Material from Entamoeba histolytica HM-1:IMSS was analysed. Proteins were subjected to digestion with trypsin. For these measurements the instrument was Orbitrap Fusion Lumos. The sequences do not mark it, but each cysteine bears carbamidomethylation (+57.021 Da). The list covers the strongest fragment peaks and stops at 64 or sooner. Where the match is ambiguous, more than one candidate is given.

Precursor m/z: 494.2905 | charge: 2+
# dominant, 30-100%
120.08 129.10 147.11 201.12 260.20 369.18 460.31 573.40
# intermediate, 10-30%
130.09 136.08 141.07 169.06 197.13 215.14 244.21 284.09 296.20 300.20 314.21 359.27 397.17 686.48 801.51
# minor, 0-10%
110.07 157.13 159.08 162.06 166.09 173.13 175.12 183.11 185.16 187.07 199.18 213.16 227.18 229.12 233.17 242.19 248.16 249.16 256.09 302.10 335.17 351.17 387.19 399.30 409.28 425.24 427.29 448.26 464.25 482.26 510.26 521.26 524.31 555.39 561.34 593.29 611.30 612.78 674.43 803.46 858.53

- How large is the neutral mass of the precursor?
  Computed: 986.566 Da. Method: (m/z − 1.00728) × 2.

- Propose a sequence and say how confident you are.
  #1 EGDIITVLK 0.99

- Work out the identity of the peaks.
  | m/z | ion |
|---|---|
| 129.10 | y1-H2O |
| 130.09 | y1-NH3 |
| 147.11 | y1 |
| 159.08 | a2 |
| 169.06 | b2-H2O |
| 173.13 | int(TV-CO) |
| 183.11 | int(TV-H2O) |
| 185.16 | int(VL-CO) |
| 187.07 | b2 |
| 197.13 | int(IT-H2O) |
| 199.18 | int(II-CO) |
| 201.12 | int(TV) |
| 213.16 | int(VL) |
| 215.14 | int(IT) |
| 227.18 | int(II) |
| 229.12 | int(DI) |
| 242.19 | y2-H2O |
| 260.20 | y2 |
| 284.09 | b3-H2O |
| 296.20 | int(ITV-H2O) |
| 302.10 | b3 |
| 314.21 | int(ITV) |
| 359.27 | y3 |
| 397.17 | b4-H2O |
| 427.29 | int(IITV) |
| 460.31 | y4 |
| 510.26 | b5-H2O |
| 555.39 | y5-H2O |
| 573.40 | y5 |
| 611.30 | b6-H2O |
| 686.48 | y6 |
| 801.51 | y7 |
| 858.53 | y8 |

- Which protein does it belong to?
  SH3 domain protein (EHI_187770, C4M9I2), residues 326 to 334.